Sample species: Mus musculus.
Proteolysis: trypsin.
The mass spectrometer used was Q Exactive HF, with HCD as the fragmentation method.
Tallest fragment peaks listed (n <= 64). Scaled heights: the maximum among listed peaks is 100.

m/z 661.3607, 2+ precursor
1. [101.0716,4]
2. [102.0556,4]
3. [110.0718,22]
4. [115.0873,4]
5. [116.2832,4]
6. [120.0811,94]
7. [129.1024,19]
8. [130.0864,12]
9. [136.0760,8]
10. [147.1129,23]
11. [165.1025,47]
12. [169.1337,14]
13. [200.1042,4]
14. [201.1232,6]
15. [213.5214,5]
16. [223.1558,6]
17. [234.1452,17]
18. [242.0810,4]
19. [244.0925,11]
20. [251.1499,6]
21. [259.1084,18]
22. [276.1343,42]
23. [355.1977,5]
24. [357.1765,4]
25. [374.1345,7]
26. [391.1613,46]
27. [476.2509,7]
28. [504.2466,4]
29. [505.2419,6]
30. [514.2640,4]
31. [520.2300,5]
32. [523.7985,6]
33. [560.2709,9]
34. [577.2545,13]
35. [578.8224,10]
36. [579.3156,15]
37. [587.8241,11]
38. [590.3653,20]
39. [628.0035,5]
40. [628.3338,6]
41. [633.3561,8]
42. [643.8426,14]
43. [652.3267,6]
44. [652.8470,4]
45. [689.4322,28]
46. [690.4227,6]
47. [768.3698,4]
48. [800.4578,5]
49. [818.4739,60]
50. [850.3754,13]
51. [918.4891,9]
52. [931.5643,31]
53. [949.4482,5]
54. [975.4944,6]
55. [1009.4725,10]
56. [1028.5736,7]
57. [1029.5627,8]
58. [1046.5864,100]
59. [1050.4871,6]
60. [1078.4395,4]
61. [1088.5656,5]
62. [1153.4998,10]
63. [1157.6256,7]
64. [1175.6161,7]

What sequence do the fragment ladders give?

For the precursor at m/z 661.3607 in charge state 2+, the neutral mass is 1320.707 Da.

Take water plus a proton (19.018) as the start and read the y series from the C-terminus:
y1 147.1129: +128.0951 = K
y2 234.1452: +87.0323 = S
y? 590.3653: +356.2201 = an unread stretch
y? 689.4322: +99.0669 = V
y? 818.4739: +129.0417 = E
y? 931.5643: +113.0904 = L/I
y? 1046.5864: +115.0221 = D
Difference between MH+ and the last y ion: 275.13 = tentatively F + Q, or K + M(+15.99), order unknown

Take a proton (1.007) as the start and read the b series from the N-terminus:
b2 276.1343: +275.1270 = tentatively F + Q, or K + M(+15.99), order unknown
b3 391.1613: +115.0270 = D
b4 504.2466: +113.0853 = L/I
b? 975.4944: +471.2478 = an unread stretch
b? 1088.5656: +113.0712 = L/I
b? 1175.6161: +87.0505 = S
Taking water and the last b ion from MH+ leaves 128.09 = K

From b 975.4944, y 590.3653 and the neutral mass: 243.14 = tentatively D + K, or R + S, order unknown

These steps get as far as {275.1270}DLEV{243.14}LSK, leaving the gaps open. Any L could be I.

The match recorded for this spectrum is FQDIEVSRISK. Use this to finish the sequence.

275.1270 = FQ (calculated 275.127)
243.14 = SR (calculated 243.133)
Its calculated mass is 1320.704 Da, and the precursor gives 1320.707.

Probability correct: 99%
Marked peaks: 101.0716 (immonium Q), 102.0556 (immonium E), 120.0811 (immonium F), 129.1024 (y1-H2O), 130.0864 (y1-NH3), 147.1129 (y1), 201.1232 (internal-IS), 234.1452 (y2), 244.0925 (internal-QD), 259.1084 (b2-NH3), 276.1343 (b2), 357.1765 (internal-QDI), 374.1345 (b3-NH3), 391.1613 (b3), 476.2509 (a4), 504.2466 (b4), 523.7985 (y9++), 578.8224 (y10-H2O++), 579.3156 (y10-NH3++), 587.8241 (y10++), 590.3653 (y5), 652.8470 (precursor-NH3++), 689.4322 (y6), 800.4578 (y7-H2O), 818.4739 (y7), 931.5643 (y8), 975.4944 (b8), 1028.5736 (y9-H2O), 1029.5627 (y9-NH3), 1046.5864 (y9), 1088.5656 (b9), 1157.6256 (y10-NH3), 1175.6161 (b10)